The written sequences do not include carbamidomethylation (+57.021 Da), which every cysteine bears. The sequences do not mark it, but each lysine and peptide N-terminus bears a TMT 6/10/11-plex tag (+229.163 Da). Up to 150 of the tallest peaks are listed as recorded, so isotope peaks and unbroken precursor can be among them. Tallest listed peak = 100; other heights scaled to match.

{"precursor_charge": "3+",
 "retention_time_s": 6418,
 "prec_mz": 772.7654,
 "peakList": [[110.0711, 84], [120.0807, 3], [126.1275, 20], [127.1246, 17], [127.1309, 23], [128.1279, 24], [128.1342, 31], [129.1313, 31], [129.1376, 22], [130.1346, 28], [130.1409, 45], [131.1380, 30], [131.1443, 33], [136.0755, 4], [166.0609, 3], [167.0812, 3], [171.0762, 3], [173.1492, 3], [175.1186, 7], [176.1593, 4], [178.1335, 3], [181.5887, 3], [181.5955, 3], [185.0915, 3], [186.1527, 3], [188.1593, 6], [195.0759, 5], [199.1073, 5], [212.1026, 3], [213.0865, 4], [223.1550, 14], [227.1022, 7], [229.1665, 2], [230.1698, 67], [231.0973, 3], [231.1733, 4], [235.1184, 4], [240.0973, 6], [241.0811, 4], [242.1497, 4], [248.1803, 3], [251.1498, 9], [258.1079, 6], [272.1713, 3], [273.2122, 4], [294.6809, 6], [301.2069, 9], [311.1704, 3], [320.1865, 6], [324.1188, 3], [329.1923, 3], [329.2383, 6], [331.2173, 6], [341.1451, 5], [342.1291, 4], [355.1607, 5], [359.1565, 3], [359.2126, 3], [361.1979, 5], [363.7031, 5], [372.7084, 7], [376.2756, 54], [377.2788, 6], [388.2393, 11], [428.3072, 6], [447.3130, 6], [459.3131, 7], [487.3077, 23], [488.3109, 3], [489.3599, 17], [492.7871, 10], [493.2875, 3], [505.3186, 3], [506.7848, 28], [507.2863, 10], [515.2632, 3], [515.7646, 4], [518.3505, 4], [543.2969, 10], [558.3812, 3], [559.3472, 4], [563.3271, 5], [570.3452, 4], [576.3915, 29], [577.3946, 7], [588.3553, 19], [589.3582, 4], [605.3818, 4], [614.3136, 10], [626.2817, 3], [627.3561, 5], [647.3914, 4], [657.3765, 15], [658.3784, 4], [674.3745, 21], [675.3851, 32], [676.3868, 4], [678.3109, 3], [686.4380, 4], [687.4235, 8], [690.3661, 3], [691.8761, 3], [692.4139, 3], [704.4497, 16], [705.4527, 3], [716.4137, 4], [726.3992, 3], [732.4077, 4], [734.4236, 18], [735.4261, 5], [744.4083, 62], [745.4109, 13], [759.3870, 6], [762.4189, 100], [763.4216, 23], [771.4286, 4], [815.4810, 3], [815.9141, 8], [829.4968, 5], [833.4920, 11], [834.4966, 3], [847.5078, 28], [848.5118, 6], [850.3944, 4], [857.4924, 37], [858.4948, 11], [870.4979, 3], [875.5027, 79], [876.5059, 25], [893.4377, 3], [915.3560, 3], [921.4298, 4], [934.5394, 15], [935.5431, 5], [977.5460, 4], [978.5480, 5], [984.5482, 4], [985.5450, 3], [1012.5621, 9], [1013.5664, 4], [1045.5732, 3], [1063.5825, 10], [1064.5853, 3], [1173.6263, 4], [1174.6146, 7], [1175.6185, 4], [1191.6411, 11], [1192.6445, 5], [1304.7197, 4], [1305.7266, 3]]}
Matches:
* ASVTSSLHIQETEQSLK: 99%
Mods: only the fixed ones | Mass error: +0.2 ppm | Measured neutral mass: 2315.274 Da | Order not shown by the fragments: none
Peak assignments:
| m/z | ion |
|---|---|
| 376.2756 | y_1 |
| 489.3599 | y_2 |
| 576.3915 | y_3 |
| 704.4497 | y_4 |
| 833.4920 | y_5 |
| 934.5394 | y_6 |
| 1063.5825 | y_7 |
| 1191.6411 | y_8 |
| 1304.7197 | y_9 |
| 301.2069 | b_1 |
| 388.2393 | b_2 |
| 487.3077 | b_3 |
| 588.3553 | b_4 |
| 675.3851 | b_5 |
| 762.4189 | b_6 |
| 875.5027 | b_7 |
| 1012.5621 | b_8 |
| 506.7848 | b_8++ |
| 563.3271 | b_9++ |
| 627.3561 | b_10++ |
| 691.8761 | b_11++ |
| 558.3812 | y_3-H2O |
| 686.4380 | y_4-H2O |
| 687.4235 | y_4-NH3 |
| 815.4810 | y_5-H2O |
| 1045.5732 | y_7-H2O |
| 1173.6263 | y_8-H2O |
| 1174.6146 | y_8-NH3 |
| 570.3452 | b_4-H2O |
| 657.3765 | b_5-H2O |
| 744.4083 | b_6-H2O |
| 857.4924 | b_7-H2O |
| 273.2122 | a_1 |
| 459.3131 | a_3 |
| 647.3914 | a_5 |
| 734.4236 | a_6 |
| 847.5078 | a_7 |
| 213.0865 | internal-ET-H2O |
| 223.1550 | internal-LH-CO |
| 231.0973 | internal-ET |
| 240.0973 | internal-QE-H2O |
| 242.1497 | internal-IQ |
| 251.1498 | internal-LH |
| 258.1079 | internal-QE |
| 341.1451 | internal-QET-H2O |
| 359.1565 | internal-QET |
| 110.0711 | imm H |
| 230.1698 | whole tag |
| 126.1275 | reporter ion |
| 127.1246 | reporter ion |
| 127.1309 | reporter ion |
| 128.1279 | reporter ion |
| 128.1342 | reporter ion |
| 129.1313 | reporter ion |
| 129.1376 | reporter ion |
| 130.1346 | reporter ion |
| 130.1409 | reporter ion |
| 131.1380 | reporter ion |
| 131.1443 | reporter ion |
| 231.1733 | whole tag M+1 |
| 377.2788 | y_1 M+1 |
| 488.3109 | b_3 M+1 |
| 507.2863 | b_8++ M+1 |
| 577.3946 | y_3 M+1 |
| 589.3582 | b_4 M+1 |
| 658.3784 | b_5-H2O M+1 |
| 676.3868 | b_5 M+1 |
| 705.4527 | y_4 M+1 |
| 735.4261 | a_6 M+1 |
| 745.4109 | b_6-H2O M+1 |
| 763.4216 | b_6 M+1 |
| 834.4966 | y_5 M+1 |
| 848.5118 | a_7 M+1 |
| 858.4948 | b_7-H2O M+1 |
| 876.5059 | b_7 M+1 |
| 935.5431 | y_6 M+1 |
| 1013.5664 | b_8 M+1 |
| 1064.5853 | y_7 M+1 |
| 1175.6185 | y_8-NH3 M+1 |
| 1192.6445 | y_8 M+1 |
| 1305.7266 | y_9 M+1 |
Likely interfering peptide: TPDFCAVSCPPSLVYNHCEHGCPR (4+, m/z 773.10): y_1 175.1186, y_2 272.1713, b_3 543.2969, y_5 626.2817, b_4 690.3661, b_5 850.3944, y_7 915.3560, b_6 921.4298

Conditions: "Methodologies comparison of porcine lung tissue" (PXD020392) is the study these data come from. The origin of the sample is Sus scrofa domesticus. Conditions of this sample: material: lung tissue; tmt mix: control and hydrogen sulfide inhalation lung samples; fraction: fraction 4. The digest was prepared with trypsin. Acquisition: HCD on Orbitrap Fusion Lumos.